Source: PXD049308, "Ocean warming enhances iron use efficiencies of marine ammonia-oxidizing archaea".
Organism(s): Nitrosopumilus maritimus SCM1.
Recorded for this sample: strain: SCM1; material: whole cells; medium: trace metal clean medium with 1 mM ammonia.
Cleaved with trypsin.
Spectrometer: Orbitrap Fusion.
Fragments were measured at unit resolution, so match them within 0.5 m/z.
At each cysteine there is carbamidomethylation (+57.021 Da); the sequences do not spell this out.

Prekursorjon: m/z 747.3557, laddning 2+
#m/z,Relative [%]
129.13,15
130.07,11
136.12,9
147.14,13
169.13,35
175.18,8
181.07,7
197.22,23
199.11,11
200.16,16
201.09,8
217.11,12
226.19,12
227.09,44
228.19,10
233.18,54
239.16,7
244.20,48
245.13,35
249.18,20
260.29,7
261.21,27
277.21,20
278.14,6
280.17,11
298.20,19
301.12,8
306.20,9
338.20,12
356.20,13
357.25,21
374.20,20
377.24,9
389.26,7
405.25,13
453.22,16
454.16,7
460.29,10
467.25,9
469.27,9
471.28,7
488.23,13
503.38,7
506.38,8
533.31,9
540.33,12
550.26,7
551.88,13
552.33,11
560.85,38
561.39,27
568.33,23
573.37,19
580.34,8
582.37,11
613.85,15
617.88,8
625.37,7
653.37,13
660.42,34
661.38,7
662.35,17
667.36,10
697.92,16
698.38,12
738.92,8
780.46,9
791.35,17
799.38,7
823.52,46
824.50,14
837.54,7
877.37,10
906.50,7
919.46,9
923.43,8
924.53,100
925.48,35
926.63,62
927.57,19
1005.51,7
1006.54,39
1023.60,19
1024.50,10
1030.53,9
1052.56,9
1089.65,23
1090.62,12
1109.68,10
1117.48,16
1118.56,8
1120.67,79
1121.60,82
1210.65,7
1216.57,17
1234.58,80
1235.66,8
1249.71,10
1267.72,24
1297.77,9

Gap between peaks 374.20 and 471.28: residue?
The gap amounts to 97.08; the matching residue is proline (P) at residue mass 97.05.

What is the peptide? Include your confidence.
EDEPVTYSSELPK
Est. probability: 0.99
Other contenders: none in contention

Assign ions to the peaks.
ion	m/z
y1-H2O	129.13
imm Y	136.12
y1	147.14
a2	217.11
y2-H2O	226.19
b2-H2O	227.09
y2	244.20
b3-H2O	356.20
y3	357.25
b3	374.20
b4-H2O	453.22
b4	471.28
y9-H2O^2	503.38
b5-H2O	552.33
y10^2	560.85
y5	573.37
y11^2	625.37
b6-H2O	653.37
y6	660.42
y6+i	661.38
y7	823.52
y7+i	824.50
y8-H2O	906.50
y8	924.53
y8+i	925.48
y9-H2O	1005.51
y9-NH3	1006.54
y9	1023.60
y9+i	1024.50
y10	1120.67
y11	1249.71

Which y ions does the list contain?
y1, y2, y3, y5, y6, y7, y8, y9, y10 and y11.

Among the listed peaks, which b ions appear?
b3 and b4.